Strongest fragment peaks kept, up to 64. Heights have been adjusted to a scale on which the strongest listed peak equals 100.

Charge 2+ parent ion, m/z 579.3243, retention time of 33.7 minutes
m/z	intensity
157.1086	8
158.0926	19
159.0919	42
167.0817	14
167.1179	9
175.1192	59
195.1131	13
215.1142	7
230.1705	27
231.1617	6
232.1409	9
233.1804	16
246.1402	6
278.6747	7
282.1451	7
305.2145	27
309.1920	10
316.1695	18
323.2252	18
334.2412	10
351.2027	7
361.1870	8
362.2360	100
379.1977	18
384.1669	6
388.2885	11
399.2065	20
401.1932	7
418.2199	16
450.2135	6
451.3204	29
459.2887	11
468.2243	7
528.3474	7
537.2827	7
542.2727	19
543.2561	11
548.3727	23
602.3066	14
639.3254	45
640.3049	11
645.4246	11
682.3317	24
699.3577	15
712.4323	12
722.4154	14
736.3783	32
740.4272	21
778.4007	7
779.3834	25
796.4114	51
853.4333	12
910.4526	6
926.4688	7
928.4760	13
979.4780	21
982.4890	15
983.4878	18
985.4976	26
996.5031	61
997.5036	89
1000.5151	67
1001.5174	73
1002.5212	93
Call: [TMTpro]-GPPPSWGR
Est. probability: 0.99
Modified residues: a TMTpro tag on the N-terminus
Calculated mass: 1156.6314 Da
Intensity explained: 38%
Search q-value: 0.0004
From protein: Serine/arginine-rich splicing factor 3 (Srsf3, P84104)
Location: 91-98
Organism: Mus musculus
Annotated peaks:
y1+	175.1192
y2+	232.1409
y3+	418.2199
y5+	602.3066
y6+	699.3577
y7+	796.4114
b1+	362.2360
b2+	459.2887
b5+	740.4272
y1-H2O+	157.1086
y1-NH3+	158.0926
y2-NH3+	215.1142
y3-NH3+	401.1932
y6-NH3+	682.3317
y7-H2O+	778.4007
y7-NH3+	779.3834
b5-H2O+	722.4154
a1+	334.2412
a3+	528.3474
a5+	712.4323
int. PPS	282.1451
int. PPPS	379.1977
int. PPSW	468.2243
imm W	159.0919
tag ion	305.2145

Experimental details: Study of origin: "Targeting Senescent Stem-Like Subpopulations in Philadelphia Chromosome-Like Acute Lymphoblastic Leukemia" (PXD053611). The biological material was derived from Mus musculus. Cells were lysed, digested, desalted and labelled with TMT16, then pooled. The pool was separated by high-pH HPLC into 40 fractions concatenated to 20. Phosphopeptides were enriched with TiO2 and analysed on a Q Exactive HF. Sample details: run type: fraction series; material: leukemia cells from xenograft; health: CRLF2-rearranged Ph-like B-cell acute lymphoblastic leukemia; treatment: ruxolitinib in vivo; extract: TiO2 phosphopeptide enrichment; mixed channels: ruxolitinib 0, 3, 7, 28, 56 days in two xenograft models; fraction: 13. Proteolysis was carried out with trypsin. The mass spectrometer used was Q Exactive HF, with HCD as the fragmentation method.